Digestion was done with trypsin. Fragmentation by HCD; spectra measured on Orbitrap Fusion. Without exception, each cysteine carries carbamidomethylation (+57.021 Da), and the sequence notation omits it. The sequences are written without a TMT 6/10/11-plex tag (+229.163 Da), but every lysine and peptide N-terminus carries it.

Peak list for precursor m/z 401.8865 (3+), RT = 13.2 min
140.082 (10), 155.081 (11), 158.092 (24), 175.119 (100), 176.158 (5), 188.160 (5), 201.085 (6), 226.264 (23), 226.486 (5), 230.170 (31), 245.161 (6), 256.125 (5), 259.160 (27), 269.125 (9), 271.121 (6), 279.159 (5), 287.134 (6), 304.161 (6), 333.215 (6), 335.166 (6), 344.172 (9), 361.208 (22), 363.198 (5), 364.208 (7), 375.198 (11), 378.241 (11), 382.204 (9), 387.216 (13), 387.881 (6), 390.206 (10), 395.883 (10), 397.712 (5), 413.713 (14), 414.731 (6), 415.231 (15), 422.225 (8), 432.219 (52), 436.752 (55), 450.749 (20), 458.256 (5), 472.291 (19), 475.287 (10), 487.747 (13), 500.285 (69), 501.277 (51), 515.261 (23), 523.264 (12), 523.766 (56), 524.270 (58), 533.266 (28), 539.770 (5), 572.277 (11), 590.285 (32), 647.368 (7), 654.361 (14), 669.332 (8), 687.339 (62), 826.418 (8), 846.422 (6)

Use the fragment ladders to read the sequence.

With m/z 401.8865 and charge 3+, the precursor has a neutral mass of 1202.638 Da.

Reading from the C-terminal end, the y series starts at water plus a proton (19.018):
y1 175.119: +156.101 = R
y2 304.161: +129.042 = E
y3 375.198: +71.037 = A
y4 432.219: +57.021 = G
y5 533.266: +101.047 = T
y6 590.285: +57.019 = G
y7 687.339: +97.054 = P
Delta mass, final y ion to intact peptide (MH+): 516.31 = perhaps M + R, or T + W, after taking off the terminal +229.16 (order unknown)

The steps fix <gap 516.31>PGTGAER, where a mass stands for residues that they leave open.

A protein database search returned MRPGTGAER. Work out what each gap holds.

[TMT6plex]-MR accounts for the 516.31 gap (calc. 516.305).
Calculated mass 1202.639 Da; observed 1202.638 Da.

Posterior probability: 99%
Interpreted peaks: y1 (175.119), b2-NH3 (500.285), y7 (687.339), y4 (432.219), y6 (590.285), tag ion (230.170), y5 (533.266), b2 2+ (259.160), y1-NH3 (158.092), b1 (361.208), b7 2+ (450.749), b6 2+ (415.231), y8-NH3 2+ (413.713), b4-NH3 (654.361), int. PG (155.081), y6-H2O (572.277), y3 (375.198), p-H2O 3+ (395.883), y7 2+ (344.172), y7-H2O (669.332), y8-NH3 (826.418), y8 2+ (422.225), y2-NH3 (287.134), y2 (304.161), a1 (333.215), y7-H2O 2+ (335.166), int. AE (201.085)